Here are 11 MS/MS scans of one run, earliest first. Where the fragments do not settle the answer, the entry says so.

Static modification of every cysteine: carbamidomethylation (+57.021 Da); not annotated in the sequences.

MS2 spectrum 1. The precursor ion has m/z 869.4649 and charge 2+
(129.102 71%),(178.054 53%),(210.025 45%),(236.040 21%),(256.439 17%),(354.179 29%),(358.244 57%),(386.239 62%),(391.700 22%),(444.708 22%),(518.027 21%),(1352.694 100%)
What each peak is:
  1352.694 y13
  386.239 b4
  129.102 y1-H2O
  358.244 a4
Candidates, best first:
1. KSAVPAATMATEFSAKK [about even]

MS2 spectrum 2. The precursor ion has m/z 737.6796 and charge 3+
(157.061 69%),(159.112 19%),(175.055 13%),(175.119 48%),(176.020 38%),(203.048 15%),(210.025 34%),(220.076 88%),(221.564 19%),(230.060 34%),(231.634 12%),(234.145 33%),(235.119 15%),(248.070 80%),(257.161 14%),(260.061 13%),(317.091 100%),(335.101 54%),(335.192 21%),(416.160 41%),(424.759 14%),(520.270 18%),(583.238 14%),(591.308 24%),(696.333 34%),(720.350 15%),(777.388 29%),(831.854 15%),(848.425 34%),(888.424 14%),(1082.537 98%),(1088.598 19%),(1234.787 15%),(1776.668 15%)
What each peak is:
  234.145 y2
  335.192 y3
  520.270 y5
  591.308 y6
  777.388 y7
  848.425 y8
  1082.537 y10
  248.070 b2
  335.101 b3
  230.060 b2-H2O
  317.091 b3-H2O
  416.160 b4-H2O
  220.076 a2
  235.119 internal PH
Candidates, best first:
1. CSSVTSQEHLPHAWANATSK [highly likely]

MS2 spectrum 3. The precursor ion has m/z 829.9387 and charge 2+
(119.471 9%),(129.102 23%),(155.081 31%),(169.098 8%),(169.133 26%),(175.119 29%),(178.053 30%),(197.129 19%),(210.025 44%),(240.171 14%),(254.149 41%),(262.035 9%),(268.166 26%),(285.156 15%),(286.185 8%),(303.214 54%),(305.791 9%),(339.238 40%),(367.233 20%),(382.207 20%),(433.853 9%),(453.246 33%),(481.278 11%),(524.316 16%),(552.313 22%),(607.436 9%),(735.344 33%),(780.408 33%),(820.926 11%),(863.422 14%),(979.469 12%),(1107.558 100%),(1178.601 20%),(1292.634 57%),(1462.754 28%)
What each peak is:
  303.214 y2
  735.344 y6
  1107.558 y9
  1178.601 y10
  1292.634 y11
  1462.754 y13
  780.408 y14²⁺
  197.129 b2
  254.149 b3
  367.233 b4
  481.278 b5
  552.313 b6
  129.102 y1-H2O
  286.185 y2-NH3
  169.133 a2
  339.238 a4
  524.316 a6
  820.926 prec-H2O²⁺
  155.081 internal PG
  169.098 internal AP
  268.166 internal PGI
  285.156 internal GIN
  382.207 internal PGIN
  453.246 internal PGINA
Candidates, best first:
1. VPGINAPFKGEMDRK [almost certain]

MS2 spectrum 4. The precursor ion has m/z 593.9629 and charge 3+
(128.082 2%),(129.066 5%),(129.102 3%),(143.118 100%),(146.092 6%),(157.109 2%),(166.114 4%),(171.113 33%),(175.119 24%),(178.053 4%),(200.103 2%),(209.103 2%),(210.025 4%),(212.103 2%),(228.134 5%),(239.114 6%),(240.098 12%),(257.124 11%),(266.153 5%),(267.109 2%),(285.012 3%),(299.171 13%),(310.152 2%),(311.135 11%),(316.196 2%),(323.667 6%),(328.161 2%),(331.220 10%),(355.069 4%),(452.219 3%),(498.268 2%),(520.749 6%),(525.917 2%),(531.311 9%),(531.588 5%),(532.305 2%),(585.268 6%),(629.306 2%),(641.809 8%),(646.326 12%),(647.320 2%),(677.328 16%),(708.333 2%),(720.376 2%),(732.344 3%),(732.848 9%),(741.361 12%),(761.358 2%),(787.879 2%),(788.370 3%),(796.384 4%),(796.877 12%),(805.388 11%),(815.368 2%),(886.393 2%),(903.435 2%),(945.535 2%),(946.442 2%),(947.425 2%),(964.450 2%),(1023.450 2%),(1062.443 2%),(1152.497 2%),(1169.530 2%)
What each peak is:
  175.119 y1
  331.220 y2
  166.114 y2²⁺
  266.153 y4²⁺
  646.326 y5
  323.667 y5²⁺
  761.358 y6
  903.435 y8
  452.219 y8²⁺
  520.749 y9²⁺
  1169.530 y10
  585.268 y10²⁺
  641.809 y11²⁺
  677.328 y12²⁺
  741.361 y13²⁺
  805.388 y14²⁺
  171.113 b2
  299.171 b3
  498.268 b5
  157.109 y1-H2O
  629.306 y5-NH3
  815.368 y7-NH3
  1152.497 y10-NH3
  732.848 y13-NH3²⁺
  796.384 y14-H2O²⁺
  796.877 y14-NH3²⁺
  143.118 a2
  200.103 internal QA
  209.103 internal HA
  228.134 internal VQ
  239.114 internal EH-CO
  257.124 internal QQ
  267.109 internal EH
  328.161 internal QQA
Candidates, best first:
1. AVQQALEHAADDAERR [almost certain]

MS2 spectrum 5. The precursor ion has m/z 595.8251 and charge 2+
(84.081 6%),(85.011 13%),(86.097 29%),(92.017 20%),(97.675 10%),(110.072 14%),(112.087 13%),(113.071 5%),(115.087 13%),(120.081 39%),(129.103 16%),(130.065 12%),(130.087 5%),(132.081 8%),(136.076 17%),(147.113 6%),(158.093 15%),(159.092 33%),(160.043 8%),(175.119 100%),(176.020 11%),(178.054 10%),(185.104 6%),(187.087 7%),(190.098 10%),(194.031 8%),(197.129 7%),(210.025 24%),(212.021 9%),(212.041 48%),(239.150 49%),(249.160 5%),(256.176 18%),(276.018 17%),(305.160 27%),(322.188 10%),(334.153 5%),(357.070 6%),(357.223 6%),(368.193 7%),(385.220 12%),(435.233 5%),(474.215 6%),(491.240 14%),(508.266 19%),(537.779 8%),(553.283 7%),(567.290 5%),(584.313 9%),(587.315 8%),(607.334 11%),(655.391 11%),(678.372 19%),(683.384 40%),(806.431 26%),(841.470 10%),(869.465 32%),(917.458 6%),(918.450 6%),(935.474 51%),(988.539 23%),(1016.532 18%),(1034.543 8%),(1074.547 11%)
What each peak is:
  175.119 y1
  322.188 y2
  508.266 y3
  607.334 y4
  678.372 y5
  806.431 y6
  935.474 y7
  256.176 b2
  385.220 b3
  584.313 b5
  683.384 b6
  869.465 b7
  435.233 b7²⁺
  1016.532 b8
  158.093 y1-NH3
  305.160 y2-NH3
  491.240 y3-NH3
  917.458 y7-H2O
  918.450 y7-NH3
  1074.547 y8-NH3
  537.779 y8-NH3²⁺
  239.150 b2-NH3
  368.193 b3-NH3
  567.290 b5-NH3
  357.223 a3
  655.391 a6
  841.470 a7
  988.539 a8
  587.315 prec-NH3²⁺
  334.153 internal WF
  112.087 imm. R-NH3
  120.081 imm. F
  159.092 imm. W
Candidates, best first:
1. VREQAVWFR [almost certain]

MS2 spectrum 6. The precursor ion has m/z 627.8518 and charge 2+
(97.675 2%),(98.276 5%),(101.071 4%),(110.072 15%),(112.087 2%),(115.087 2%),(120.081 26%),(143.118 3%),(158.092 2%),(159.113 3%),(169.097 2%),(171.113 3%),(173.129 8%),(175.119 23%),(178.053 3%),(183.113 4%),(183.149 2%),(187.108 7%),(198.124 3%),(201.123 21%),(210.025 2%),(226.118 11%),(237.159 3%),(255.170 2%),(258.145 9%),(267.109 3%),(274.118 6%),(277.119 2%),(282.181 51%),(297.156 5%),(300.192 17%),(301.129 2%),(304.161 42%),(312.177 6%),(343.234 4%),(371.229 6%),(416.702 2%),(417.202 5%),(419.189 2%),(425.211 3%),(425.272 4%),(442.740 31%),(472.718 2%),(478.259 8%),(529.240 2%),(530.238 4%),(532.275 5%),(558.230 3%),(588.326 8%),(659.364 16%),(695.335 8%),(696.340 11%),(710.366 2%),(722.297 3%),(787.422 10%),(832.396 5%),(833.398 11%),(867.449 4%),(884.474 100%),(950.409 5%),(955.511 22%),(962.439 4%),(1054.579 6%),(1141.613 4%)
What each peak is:
  175.119 y1
  312.177 y2
  588.326 y4
  659.364 y5
  787.422 y6
  884.474 y7
  442.740 y7²⁺
  955.511 y8
  478.259 y8²⁺
  1054.579 y9
  1141.613 y10
  201.123 b2
  300.192 b3
  371.229 b4
  158.092 y1-NH3
  867.449 y7-NH3
  183.113 b2-H2O
  282.181 b3-H2O
  173.129 a2
  343.234 a4
  143.118 internal VA-CO
  159.113 internal SV-CO
  169.097 internal AP
  171.113 internal VA
  187.108 internal SV
  198.124 internal PQ-CO
  226.118 internal PQ
  258.145 internal SVA
  297.156 internal APQ
  710.366 internal PQAYLH
  101.071 imm. Q
  110.072 imm. H
  112.087 imm. R-NH3
Candidates, best first:
1. LSVAPQAYLHR [almost certain]
Looks chimeric with: GSFEHYLDER [z=2] - y2 304.161, y3 419.189, y4 532.275, b5 558.230, y5 695.335, y6 832.396

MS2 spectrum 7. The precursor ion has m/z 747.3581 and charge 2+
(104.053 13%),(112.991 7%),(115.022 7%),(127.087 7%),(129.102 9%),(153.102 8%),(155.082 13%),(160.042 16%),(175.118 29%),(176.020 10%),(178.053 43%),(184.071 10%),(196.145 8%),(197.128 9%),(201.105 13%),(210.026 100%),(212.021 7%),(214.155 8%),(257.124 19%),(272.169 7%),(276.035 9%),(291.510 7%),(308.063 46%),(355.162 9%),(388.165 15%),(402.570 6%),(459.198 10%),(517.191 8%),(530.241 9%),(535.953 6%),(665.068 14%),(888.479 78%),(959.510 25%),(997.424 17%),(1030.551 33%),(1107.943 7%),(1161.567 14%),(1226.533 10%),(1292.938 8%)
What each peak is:
  175.118 y1
  888.479 y8
  959.510 y9
  1030.551 y10
  184.071 b3-H2O
  517.191 b6-H2O
  104.053 imm. M
Candidates, best first:
1. GSGMMAAPVTTSLDR [highly likely]

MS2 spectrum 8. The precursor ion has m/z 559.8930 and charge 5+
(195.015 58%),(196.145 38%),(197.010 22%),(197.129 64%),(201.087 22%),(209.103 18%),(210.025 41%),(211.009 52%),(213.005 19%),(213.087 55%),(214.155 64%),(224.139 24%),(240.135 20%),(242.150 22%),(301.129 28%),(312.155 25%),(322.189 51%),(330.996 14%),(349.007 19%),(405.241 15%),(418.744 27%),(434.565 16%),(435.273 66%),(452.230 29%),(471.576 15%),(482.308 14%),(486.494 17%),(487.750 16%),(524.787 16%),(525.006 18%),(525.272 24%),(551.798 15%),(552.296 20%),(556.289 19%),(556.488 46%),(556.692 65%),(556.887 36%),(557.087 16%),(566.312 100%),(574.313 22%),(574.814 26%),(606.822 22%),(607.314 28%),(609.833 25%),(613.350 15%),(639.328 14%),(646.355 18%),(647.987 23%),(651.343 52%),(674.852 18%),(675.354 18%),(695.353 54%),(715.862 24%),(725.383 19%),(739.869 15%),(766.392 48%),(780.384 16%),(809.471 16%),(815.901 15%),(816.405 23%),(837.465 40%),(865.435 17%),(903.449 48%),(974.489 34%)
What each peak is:
  322.189 y2
  435.273 y3
  566.312 y4
  695.353 y5
  766.392 y6
  903.449 y7
  452.230 y7²⁺
  974.489 y8
  487.750 y8²⁺
  551.798 y9²⁺
  651.343 y11²⁺
  434.565 y11³⁺
  715.862 y12²⁺
  780.384 y13²⁺
  815.901 y14²⁺
  865.435 y15²⁺
  647.987 y17³⁺
  242.150 b2
  606.822 y10-H2O²⁺
  607.314 y10-NH3²⁺
  224.139 b2-H2O
  837.465 b7-NH3
  418.744 b7-H2O²⁺
  524.787 b9-H2O²⁺
  525.272 b9-NH3²⁺
  574.313 b10-H2O²⁺
  574.814 b10-NH3²⁺
  609.833 b11-H2O²⁺
  674.852 b12-NH3²⁺
  214.155 a2
  556.289 prec-H2O⁵⁺
  556.488 prec-NH3⁵⁺
  201.087 internal AE
  209.103 internal AH
  213.087 internal PD
  301.129 internal YH
  312.155 internal PDV
  552.296 y9²⁺ M+1
  556.692 prec-NH3⁵⁺ M+1
  675.354 b12-NH3²⁺ M+1
  816.405 y14²⁺ M+1
Candidates, best first:
1. QLALKYHPDVAEEAQKAHAEMLFR [almost certain]

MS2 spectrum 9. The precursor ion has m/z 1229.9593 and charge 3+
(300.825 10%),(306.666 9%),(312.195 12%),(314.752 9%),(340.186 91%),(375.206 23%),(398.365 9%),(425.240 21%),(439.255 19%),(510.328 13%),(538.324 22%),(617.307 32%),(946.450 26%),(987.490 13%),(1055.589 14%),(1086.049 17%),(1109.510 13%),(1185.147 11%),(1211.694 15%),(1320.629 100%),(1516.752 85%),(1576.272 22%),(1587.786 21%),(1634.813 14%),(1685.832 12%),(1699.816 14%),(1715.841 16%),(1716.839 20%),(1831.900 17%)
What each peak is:
  375.206 y3
  617.307 y5
  1320.629 y11
  1516.752 y13
  1587.786 y14
  1715.841 y15
  425.240 b4
  538.324 b5
  1055.589 b9
  1211.694 b10
  510.328 a5
  340.186 internal PEL
  439.255 internal VPEL
  1716.839 y15 M+1
Candidates, best first:
1. VVPELPEKYRPHQNGIDQAPVPNYSEINQMPK [highly likely]

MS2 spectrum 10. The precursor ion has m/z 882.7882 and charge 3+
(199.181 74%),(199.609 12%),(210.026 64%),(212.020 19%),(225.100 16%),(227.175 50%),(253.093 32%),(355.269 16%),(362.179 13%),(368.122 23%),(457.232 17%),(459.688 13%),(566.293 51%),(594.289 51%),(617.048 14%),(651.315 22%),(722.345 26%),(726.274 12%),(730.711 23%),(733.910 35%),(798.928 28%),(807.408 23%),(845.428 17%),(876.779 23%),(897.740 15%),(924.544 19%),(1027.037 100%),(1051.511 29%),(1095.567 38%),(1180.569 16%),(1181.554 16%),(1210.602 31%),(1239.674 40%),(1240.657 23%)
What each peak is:
  924.544 y8
  1239.674 y11
  733.910 y13²⁺
  1027.037 y19²⁺
  1095.567 y20²⁺
  1210.602 y22²⁺
  227.175 b2
  457.232 b4
  594.289 b5
  651.315 b6
  722.345 b7
  1051.511 b10
  1180.569 b11
  362.179 y3-NH3
  199.181 a2
  566.293 a5
  876.779 prec-H2O³⁺
  225.100 internal DH-CO
  253.093 internal DH
  368.122 internal DDH
Candidates, best first:
1. ILDDHGATLDEARPSMPVVLHGFR [highly likely]

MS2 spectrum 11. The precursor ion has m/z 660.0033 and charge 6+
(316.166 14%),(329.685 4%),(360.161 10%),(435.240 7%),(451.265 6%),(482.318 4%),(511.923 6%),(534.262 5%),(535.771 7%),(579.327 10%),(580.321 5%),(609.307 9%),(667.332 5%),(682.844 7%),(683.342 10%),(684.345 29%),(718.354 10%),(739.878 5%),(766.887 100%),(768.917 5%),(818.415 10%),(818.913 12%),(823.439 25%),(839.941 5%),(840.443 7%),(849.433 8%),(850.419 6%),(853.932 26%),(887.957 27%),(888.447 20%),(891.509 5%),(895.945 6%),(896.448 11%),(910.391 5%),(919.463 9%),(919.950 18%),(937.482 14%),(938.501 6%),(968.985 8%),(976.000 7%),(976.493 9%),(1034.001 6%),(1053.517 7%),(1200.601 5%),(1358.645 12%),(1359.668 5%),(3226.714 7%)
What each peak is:
  684.345 y5
  840.443 y6
  535.771 y8²⁺
  609.307 y9²⁺
  682.844 y10²⁺
  718.354 y11²⁺
  766.887 y12²⁺
  887.957 y14²⁺
  937.482 y15²⁺
  823.439 b7
  976.000 b19²⁺
  667.332 y5-NH3
  1053.517 y8-NH3
  1200.601 y9-NH3
  895.945 b17-H2O²⁺
  896.448 b17-NH3²⁺
  316.166 internal PAF
  360.161 internal MVE
  579.327 internal PPIRD
  683.342 y10²⁺ M+1
  976.493 b19²⁺ M+1
Candidates, best first:
1. MLPPIRDPSKPDATMASAAMVELPAFFTERPPWER [highly likely]

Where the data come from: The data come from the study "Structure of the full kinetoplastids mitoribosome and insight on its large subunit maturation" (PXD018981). Organisms in this study: Leishmania tarentolae and Trypanosoma cruzi cruzi. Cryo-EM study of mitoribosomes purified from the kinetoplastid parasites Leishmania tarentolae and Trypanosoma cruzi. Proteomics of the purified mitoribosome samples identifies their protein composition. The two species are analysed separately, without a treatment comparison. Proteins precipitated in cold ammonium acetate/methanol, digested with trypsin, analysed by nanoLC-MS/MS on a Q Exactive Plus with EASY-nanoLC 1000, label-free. Protein cleavage by trypsin. Fragmentation was carried out by HCD.